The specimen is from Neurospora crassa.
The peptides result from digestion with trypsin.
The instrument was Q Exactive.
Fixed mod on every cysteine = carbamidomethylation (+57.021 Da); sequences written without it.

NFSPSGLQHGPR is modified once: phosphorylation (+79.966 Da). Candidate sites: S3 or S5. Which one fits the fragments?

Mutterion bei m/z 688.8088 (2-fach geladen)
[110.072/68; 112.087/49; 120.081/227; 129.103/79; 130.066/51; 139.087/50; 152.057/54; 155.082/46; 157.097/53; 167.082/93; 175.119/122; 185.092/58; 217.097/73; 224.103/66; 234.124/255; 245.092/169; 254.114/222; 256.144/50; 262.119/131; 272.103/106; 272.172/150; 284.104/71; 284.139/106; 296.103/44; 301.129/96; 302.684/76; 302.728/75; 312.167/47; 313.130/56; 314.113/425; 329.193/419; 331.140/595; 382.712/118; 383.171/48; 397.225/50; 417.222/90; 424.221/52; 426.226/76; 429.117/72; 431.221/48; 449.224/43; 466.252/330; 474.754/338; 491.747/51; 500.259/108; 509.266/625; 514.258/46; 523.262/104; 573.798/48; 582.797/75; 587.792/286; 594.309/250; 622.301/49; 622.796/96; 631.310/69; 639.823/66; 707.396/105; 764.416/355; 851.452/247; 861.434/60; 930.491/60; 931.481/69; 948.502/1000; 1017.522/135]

y9(2+) at 474.754, y8 at 851.452 and y9 at 948.502 can be matched with the modification on S3, but not with it on S5. Assigned site S3: NFS[+79.9663]PSGLQHGPR.

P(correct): 0.99
Fragment annotation: [(948.50, "y9"), (509.27, "y10-H3PO4(2+)"), (331.14, "b3-H3PO4"), (329.19, "y3"), (764.42, "y7"), (474.75, "y9(2+)"), (466.25, "y4"), (234.12, "a2"), (594.31, "y5"), (851.45, "y8"), (120.08, "immonium F"), (245.09, "b2-NH3"), (272.17, "y2"), (1017.52, "y10-H3PO4"), (262.12, "b2"), (175.12, "y1"), (382.71, "y7(2+)"), (707.40, "y6"), (167.08, "int. PS-H2O"), (417.22, "y8-H2O(2+)"), (426.23, "y8(2+)"), (582.80, "y11-H3PO4(2+)"), (429.12, "b3"), (931.48, "y9-NH3"), (110.07, "immonium H"), (639.82, "prec-H3PO4(2+)"), (930.49, "y9-H2O"), (185.09, "int. PS"), (157.10, "int. PS-CO"), (112.09, "immonium R-NH3"), (312.17, "y3-NH3"), (155.08, "int. GP"), (449.22, "y4-NH3")]